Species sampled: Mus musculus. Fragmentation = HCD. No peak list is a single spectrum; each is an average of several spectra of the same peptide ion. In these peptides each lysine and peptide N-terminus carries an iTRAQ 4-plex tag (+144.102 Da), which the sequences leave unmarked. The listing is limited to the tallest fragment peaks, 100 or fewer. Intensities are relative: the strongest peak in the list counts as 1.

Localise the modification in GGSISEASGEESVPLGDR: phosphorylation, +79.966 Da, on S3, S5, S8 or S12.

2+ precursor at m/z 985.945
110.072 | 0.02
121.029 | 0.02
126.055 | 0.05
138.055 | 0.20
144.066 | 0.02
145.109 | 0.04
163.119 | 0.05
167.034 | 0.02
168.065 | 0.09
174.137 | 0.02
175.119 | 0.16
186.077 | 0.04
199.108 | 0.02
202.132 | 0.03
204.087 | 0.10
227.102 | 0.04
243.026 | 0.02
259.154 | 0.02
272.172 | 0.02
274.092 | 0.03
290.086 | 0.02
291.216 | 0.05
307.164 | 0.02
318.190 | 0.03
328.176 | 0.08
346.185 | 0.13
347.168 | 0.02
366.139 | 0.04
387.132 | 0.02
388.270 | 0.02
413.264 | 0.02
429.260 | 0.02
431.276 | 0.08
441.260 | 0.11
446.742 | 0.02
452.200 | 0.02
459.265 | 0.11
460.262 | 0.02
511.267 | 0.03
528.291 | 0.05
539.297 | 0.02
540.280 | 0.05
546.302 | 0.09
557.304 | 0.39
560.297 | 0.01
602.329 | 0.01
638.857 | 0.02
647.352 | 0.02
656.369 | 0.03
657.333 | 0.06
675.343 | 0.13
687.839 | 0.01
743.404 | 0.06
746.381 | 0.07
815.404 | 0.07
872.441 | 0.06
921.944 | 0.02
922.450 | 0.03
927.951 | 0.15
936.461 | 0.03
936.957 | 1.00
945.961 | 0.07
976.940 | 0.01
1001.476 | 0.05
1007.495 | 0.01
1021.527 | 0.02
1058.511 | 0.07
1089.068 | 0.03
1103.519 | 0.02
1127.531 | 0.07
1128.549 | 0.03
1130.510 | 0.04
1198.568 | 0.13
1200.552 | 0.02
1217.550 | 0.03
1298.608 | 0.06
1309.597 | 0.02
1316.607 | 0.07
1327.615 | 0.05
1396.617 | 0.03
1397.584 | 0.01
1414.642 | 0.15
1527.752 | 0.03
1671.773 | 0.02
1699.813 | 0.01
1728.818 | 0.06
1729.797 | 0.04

For b(5) at 546.302, b(6) at 675.343 and b(7) at 746.381, S8 gives a match and placement on S5 gives none. Putting the modification on S8 matches y(7) at 743.404 and y(10) at 1058.511; putting it on S12 does not. b(3) at 346.185, b(4) at 459.265 and b(6) at 675.343 can be explained by S8 but not by S3. With the modification at S8, the peptide reads GGSISEAS[+79.9663]GEESVPLGDR.

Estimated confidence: 0.99
Ion assignments: precursor-H3PO4(2+) at 936.957, y(5) at 557.304, y(1) at 175.119, y(14)-H3PO4 at 1414.642, b(6) at 675.343, y(12)-H3PO4 at 1198.568, b(3) at 346.185, b(4) at 459.265, b(4)-H2O at 441.260, b(5) at 546.302, b(3)-H2O at 328.176, a(4) at 431.276, b(13)-H3PO4 at 1316.607, y(10) at 1058.511, b(8)-H3PO4 at 815.404, y(11)-H3PO4 at 1127.531, b(7) at 746.381, y(8) at 872.441, y(7) at 743.404, b(6)-H2O at 657.333, b(5)-H2O at 528.291, y(13)-H3PO4 at 1327.615, y(9) at 1001.476, y(5)-NH3 at 540.280, b(11)-H3PO4 at 1130.510, whole tag at 145.109, b(12)-H3PO4 at 1217.550, y(15)-H3PO4 at 1527.752, b(1) at 202.132, y(6) at 656.369, y(11)-H3PO4 M+1 at 1128.549, a(3) at 318.190, y(3) at 347.168, b(2) at 259.154, a(6) at 647.352, b(4) M+1 at 460.262, a(1) at 174.137, y(17)-H3PO4 at 1671.773, y(5)-H2O at 539.297, precursor-H2O(2+) at 976.940